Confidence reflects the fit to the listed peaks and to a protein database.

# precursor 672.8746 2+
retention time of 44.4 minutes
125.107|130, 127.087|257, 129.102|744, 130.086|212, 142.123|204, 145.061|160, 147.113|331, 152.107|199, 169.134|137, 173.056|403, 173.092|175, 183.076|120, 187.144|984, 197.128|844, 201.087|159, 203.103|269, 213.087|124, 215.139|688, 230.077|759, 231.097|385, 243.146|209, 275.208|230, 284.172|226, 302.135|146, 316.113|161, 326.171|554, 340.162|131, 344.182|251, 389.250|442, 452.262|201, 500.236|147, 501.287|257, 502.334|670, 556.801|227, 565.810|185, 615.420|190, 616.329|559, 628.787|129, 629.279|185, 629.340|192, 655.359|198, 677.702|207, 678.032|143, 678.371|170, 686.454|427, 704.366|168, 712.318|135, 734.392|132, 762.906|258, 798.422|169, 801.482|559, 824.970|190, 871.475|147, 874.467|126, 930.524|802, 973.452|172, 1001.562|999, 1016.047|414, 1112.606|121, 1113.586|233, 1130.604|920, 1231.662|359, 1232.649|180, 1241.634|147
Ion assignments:
  1001.562 y9
  187.144 a2
  1130.604 y10
  197.128 b2-H2O
  930.524 y8
  129.102 y1-H2O
  215.139 b2
  502.334 y4
  616.329 y11^2
  801.482 y7
  326.171 b3-H2O
  389.250 y3
  686.454 y6
  231.097 internal-TE
  1231.662 y11
  147.113 y1
  203.103 internal-TE-CO
  501.287 y9^2
  344.182 b3
  1113.586 y10-NH3
  275.208 y2
  556.801 y10-H2O^2
  130.086 y1-NH3
  243.146 internal-NK
  615.420 y5
  565.810 y10^2
  173.092 internal-EA-CO
  316.113 internal-AED
  201.087 internal-EA
  302.135 internal-TEA
  712.318 b7-H2O
  213.087 internal-TE-H2O
  1112.606 y10-H2O
  183.076 internal-EA-H2O
Candidate sequences:
1. LTEAEDAIINKK	99%
Mods: none; Molecular formula: C58H101N15O21; Theoretical neutral mass: 1343.7296 Da; Precursor error: +3.7 ppm; Share of listed intensity explained: 69%; Bonds covered: 11 of 11

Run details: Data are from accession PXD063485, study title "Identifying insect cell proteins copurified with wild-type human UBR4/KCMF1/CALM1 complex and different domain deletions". The origin of the sample is Trichoplusia ni. Recorded for this sample: strain: High Five cells; material: purified recombinant human UBR4/KCMF1/CALM1 complex with copurified insect proteins; extract: HisTrap affinity and size-exclusion purification. Digestion: trypsin. MS/MS on Orbitrap Exploris 480, fragmentation by HCD.